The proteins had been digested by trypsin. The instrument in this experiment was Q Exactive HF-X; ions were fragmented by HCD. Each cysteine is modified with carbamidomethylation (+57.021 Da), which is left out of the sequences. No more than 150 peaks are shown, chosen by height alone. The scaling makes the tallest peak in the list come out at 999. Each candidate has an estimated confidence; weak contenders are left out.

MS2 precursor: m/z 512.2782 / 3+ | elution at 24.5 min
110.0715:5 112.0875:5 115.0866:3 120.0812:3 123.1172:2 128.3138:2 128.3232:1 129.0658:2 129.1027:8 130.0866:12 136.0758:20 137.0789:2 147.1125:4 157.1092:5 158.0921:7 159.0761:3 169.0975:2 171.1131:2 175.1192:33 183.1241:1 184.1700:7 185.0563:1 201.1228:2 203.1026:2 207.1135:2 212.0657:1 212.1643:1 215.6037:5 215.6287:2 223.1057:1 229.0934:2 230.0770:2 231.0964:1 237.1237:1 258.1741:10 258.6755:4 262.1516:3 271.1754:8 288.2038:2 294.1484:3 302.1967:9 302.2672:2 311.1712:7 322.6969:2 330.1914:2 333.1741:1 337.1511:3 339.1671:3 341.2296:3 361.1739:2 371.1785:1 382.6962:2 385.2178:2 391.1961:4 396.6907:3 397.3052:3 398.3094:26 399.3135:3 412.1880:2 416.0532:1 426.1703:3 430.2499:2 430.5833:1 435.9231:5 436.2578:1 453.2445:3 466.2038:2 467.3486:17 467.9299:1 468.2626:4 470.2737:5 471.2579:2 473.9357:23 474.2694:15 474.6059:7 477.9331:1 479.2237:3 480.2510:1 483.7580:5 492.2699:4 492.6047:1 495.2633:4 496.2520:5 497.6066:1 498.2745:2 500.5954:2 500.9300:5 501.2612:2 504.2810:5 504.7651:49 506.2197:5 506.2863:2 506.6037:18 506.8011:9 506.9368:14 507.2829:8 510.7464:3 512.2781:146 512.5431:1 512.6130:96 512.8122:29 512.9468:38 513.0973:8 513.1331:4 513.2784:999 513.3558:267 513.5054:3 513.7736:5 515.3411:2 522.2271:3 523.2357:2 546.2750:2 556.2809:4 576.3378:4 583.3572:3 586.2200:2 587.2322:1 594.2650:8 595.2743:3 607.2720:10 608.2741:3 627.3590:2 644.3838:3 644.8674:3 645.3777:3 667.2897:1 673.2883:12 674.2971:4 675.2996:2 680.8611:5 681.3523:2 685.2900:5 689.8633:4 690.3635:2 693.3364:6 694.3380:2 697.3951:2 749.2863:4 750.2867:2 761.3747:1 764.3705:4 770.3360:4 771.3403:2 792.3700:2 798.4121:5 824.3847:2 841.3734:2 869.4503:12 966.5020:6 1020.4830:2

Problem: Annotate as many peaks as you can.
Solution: y1 +R = 175.12; y4 +ALR = 515.34; y4^2 = 258.17; y5 +E = 644.38; y5^2 = 322.70; y9^2 = 506.80; y11^3 +HR = 435.92; y12^3 +N = 473.94; b2 +DN = 230.08; b6^2 = 361.17; b7 +A = 792.37; b7^2 = 396.69; b9 +VE = 1020.48; b10^2 +A = 546.28; b12^2 +LR = 680.86; y1-H2O = 157.11; y1-NH3 = 158.09; y5-NH3 = 627.36; y10-NH3^2 = 576.34; y11-NH3^2 = 644.87; b2-H2O = 212.07; b4-NH3 = 506.22; parent-NH3^3 = 506.60; parent^3 = 512.28; int. ALR = 341.23; int. EALR = 470.27; int. HRPT = 492.27; immonium H = 110.07; immonium R-NH3 = 112.09; y4^2 iso1 = 258.68; y11^3 iso1 = 436.26; y12^3 iso1 = 474.27; y12^3 iso2 = 474.61; parent-NH3^3 iso1 = 506.94; parent^3 iso1 = 512.61; parent^3 iso2 = 512.95

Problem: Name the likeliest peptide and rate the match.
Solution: DNHRPTAVEALRR (near certain)